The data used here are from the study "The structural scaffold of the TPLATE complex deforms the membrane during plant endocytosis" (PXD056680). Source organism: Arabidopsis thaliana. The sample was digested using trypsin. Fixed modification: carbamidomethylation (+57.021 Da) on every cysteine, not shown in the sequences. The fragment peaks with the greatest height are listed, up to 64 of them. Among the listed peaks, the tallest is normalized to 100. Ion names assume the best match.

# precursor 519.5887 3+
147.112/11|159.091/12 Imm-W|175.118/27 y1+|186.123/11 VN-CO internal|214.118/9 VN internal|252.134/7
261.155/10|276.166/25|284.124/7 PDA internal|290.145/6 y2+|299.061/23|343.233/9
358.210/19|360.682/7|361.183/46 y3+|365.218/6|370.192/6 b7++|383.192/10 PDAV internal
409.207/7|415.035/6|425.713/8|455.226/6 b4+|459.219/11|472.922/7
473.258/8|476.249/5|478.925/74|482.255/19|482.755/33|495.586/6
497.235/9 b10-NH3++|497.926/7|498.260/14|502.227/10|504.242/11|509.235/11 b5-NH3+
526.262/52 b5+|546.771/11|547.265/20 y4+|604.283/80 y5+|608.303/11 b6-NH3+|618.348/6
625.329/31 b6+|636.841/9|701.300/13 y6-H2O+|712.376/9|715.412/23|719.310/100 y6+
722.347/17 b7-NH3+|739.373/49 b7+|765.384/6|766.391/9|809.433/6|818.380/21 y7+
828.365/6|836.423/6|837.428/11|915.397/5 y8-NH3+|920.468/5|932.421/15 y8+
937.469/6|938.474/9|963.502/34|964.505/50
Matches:
1. KNPDAVNVDGWADR [99%]
PTMs: none | Chemical formula: C66H101N21O23 | Monoisotopic mass: 1555.7379 Da | Error: +4.1 ppm | Cleavages seen: 10 of 13 | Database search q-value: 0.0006 | Precursor neutral mass: 1555.744 Da | Residues the ladder does not order: K1-D4